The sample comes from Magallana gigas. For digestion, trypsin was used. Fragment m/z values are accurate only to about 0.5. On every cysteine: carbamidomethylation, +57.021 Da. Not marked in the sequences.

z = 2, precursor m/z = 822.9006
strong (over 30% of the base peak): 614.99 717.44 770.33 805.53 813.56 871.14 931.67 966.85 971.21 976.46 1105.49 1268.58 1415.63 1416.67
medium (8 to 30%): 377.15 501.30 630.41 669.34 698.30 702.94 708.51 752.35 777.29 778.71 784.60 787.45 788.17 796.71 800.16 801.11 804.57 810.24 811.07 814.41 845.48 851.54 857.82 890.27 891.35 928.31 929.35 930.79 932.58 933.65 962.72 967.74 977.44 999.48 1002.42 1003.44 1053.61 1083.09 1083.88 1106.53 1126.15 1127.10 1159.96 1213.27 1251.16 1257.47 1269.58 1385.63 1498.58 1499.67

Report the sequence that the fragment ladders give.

The precursor at m/z 822.9006, charge 2+, has a neutral mass of 1643.787 Da.

y-ion ladder, read starting at the C-terminus, from H2O plus a proton (19.018):
y ion 501.30: +482.28 = a gap (residues unknown)
y ion 630.41: +129.11 = E
y ion 717.44: +87.03 = S
y ion 845.48: +128.04 = K/Q
y ion 976.46: +130.98 = M
y ion 1105.49: +129.03 = E
y ion 1268.58: +163.09 = Y
y ion 1415.63: +147.05 = F
The whole peptide (MH+) lies 229.16 above the last y ion, matching tentatively D + N, or K/Q + T, order unknown

b ladder as read from the N-terminus, with a proton (1.007) as the base:
b ion 377.15: +376.14 = a gap (residues unknown)
b ion 669.34: +292.19 = tentatively E + Y, order unknown
b ion 800.16: +130.82 = M
b ion 928.31: +128.15 = K/Q
b ion 1257.47: +329.16 = a gap (residues unknown)
b ion 1385.63: +128.16 = K/Q
b ion 1498.58: +112.95 = L/I
Subtracting water and the last b ion from MH+: 128.20 = K/Q

From b 1257.47, y 501.30 and the neutral mass: 112.97 = L/I

Reading, N- to C-terminus: [229.16 Da]FYEM(K/Q)SEL(K/Q)L(K/Q) (unresolved stretches are given as masses). Any L could be I.

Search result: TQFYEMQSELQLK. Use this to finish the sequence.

TQ weighs 229.106, for the gap of 229.16.
Total: 1643.787 Da calculated, 1643.787 Da from the precursor.

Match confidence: 99%
What each peak is:
501.30,y4
630.41,y5
717.44,y6
845.48,y7
976.46,y8
1105.49,y9
1268.58,y10
1415.63,y11
708.51,y11++
377.15,b3
669.34,b5
800.16,b6
928.31,b7
1257.47,b10
1385.63,b11
1498.58,b12
813.56,parent-H2O++
929.35,b7 M+1
977.44,y8 M+1
1106.53,y9 M+1
1269.58,y10 M+1
1416.67,y11 M+1
1499.67,b12 M+1